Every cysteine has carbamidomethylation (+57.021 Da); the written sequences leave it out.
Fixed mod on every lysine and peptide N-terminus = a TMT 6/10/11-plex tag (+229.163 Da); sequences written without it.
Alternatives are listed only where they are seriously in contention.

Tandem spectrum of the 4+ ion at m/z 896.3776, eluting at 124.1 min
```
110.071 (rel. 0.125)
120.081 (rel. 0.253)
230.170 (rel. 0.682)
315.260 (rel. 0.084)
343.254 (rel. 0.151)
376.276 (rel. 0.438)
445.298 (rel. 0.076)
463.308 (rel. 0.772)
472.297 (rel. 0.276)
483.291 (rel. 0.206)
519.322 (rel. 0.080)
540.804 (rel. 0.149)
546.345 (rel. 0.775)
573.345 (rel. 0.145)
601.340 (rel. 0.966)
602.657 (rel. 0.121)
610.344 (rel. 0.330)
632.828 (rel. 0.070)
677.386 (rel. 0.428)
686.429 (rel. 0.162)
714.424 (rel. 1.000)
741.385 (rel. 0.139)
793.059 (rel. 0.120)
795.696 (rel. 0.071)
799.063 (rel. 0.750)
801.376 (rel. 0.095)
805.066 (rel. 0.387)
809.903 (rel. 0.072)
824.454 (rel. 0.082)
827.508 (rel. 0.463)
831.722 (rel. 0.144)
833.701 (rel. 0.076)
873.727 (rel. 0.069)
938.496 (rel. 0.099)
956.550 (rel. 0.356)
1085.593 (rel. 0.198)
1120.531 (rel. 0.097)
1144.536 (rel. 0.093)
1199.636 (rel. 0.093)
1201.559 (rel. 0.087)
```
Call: LEEIIEENES[Phospho]HT[Phospho]ERT[Phospho]EGDNFMM[Oxidation]SK
Match confidence: favoured
Assigned peaks: 376.276: y1, 463.308: y2, 610.344: y3, 741.385: y4, 343.254: b1, 472.297: b2, 601.340: b3, 714.424: b4, 827.508: b5, 956.550: b6, 1085.593: b7, 1199.636: b8, 445.298: y2-H2O, 546.345: y3-CH4SO, 677.386: y4-CH4SO, 824.454: y5-CH4SO, 938.496: y6-CH4SO, 315.260: a1, 573.345: a3, 686.429: a4, 110.071: imm. H, 120.081: imm. F, 230.170: whole tag

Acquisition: The sample analysed here came from Plasmodium falciparum 3D7. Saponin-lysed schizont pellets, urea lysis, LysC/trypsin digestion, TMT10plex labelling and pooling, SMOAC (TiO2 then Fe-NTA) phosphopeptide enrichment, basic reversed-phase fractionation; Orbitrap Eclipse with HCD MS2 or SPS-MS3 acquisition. The sample: strain: 3D7 DiCre PP7-HA:loxP; material: schizonts (saponin-lysed parasite pellet); medium: RPMI 1640 with Albumax II in human erythrocytes; extract: SMOAC phosphopeptide enrichment, basic reversed-phase fractionation; tmt channels: vehicle (DMSO) vs rapamycin-induced PP7 disruption, 5 each; fraction: fraction 4. The peptides result from digestion with trypsin. Acquisition: HCD on Orbitrap Eclipse.